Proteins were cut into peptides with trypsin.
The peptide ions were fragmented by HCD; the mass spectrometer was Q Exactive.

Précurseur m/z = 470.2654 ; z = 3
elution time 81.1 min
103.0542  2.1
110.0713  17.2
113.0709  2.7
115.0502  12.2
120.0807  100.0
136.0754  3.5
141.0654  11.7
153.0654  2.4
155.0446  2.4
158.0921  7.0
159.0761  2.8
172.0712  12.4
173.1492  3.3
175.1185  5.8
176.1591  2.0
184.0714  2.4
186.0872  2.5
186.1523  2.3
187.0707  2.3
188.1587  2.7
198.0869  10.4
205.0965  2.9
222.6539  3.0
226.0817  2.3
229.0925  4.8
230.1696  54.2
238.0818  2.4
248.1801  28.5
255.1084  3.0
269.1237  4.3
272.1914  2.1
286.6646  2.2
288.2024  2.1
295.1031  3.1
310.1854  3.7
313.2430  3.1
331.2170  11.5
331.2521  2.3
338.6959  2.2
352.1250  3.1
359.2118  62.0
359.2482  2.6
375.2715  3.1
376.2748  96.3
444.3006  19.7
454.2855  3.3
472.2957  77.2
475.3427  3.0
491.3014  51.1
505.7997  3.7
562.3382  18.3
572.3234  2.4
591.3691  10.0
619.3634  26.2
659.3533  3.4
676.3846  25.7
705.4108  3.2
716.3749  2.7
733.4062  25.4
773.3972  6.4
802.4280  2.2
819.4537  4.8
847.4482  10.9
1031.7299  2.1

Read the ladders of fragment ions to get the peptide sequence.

The precursor at m/z 470.2654, charge 3+, has a neutral mass of 1407.774 Da.

y series read C-terminus first; origin at water plus a proton (19.018):
y1 376.2748: +357.2570 = K(+229.16)
y2 491.3014: +115.0266 = D
y3 562.3382: +71.0368 = A
Mass difference, last y ion to MH+: 846.44 = a gap of unknown composition

b series (read from the N-terminus; start 1.007, a proton):
b1 359.2118: +358.2045 = E with the terminal +229.16
b2 472.2957: +113.0839 = L/I
b3 619.3634: +147.0677 = F
b4 676.3846: +57.0212 = G
b5 733.4062: +57.0216 = G
b6 847.4482: +114.0420 = N
(MH+ - H2O) less the final b ion: 543.32 = a mass that would fit K(+229.16) + W

Matched to [TMT6plex]-EIFGGNADK[TMT6plex], 1407.776 Da calc. The ladders do not distinguish L from I.

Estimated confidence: 99%
Marked peaks:
376.2748: y1
491.3014: y2
562.3382: y3
338.6959: y4^2
359.2118: b1
472.2957: b2
619.3634: b3
676.3846: b4
733.4062: b5
847.4482: b6
359.2482: y1-NH3
659.3533: y4-NH3
716.3749: y5-NH3
773.3972: y6-NH3
454.2855: b2-H2O
331.2170: a1
444.3006: a2
591.3691: a3
705.4108: a5
819.4537: a6
115.0502: internal GG
158.0921: internal NA-CO
159.0761: internal AD-CO
172.0712: internal GN
186.0872: internal NA
187.0707: internal AD
205.0965: internal FG
229.0925: internal GGN
120.0807: immonium F
230.1696: tag ion